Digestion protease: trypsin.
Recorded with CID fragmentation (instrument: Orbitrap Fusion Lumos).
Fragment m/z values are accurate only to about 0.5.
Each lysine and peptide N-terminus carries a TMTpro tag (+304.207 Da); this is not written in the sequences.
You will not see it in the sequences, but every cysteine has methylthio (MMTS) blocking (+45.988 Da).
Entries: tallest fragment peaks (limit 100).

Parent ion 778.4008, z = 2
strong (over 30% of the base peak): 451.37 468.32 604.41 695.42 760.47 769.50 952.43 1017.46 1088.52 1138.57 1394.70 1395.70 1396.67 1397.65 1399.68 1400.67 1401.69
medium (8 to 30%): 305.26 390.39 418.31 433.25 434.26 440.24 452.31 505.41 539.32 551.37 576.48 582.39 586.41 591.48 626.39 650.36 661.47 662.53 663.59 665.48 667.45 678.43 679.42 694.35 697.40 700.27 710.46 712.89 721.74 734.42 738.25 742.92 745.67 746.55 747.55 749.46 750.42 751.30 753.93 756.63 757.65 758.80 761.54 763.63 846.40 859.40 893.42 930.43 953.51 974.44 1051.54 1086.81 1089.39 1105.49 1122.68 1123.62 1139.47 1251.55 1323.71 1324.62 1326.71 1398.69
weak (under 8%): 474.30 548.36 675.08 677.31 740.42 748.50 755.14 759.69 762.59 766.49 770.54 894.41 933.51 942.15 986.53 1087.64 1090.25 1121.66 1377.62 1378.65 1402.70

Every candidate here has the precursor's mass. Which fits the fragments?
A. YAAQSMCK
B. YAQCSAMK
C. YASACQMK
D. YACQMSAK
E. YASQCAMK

Answer: C
Count of matched b and y ions: 7 for A, 10 for B, 14 for C, 8 for D and 11 for E.

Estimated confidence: very high, 99%
Ion assignments: y1-H2O at 433.25; a1 at 440.24; y1 at 451.37; b1 at 468.32; b2 at 539.32; y2 at 582.39; b3 at 626.39; b4-H2O at 679.42; b4 at 697.40; y3 at 710.46; precursor-H2O 2+ at 769.50; b5 at 846.40; y4 at 859.40; y5 at 930.43; b6 at 974.44; y6 at 1017.46; y7 at 1088.52; y7 isotope at 1089.39; b7 at 1105.49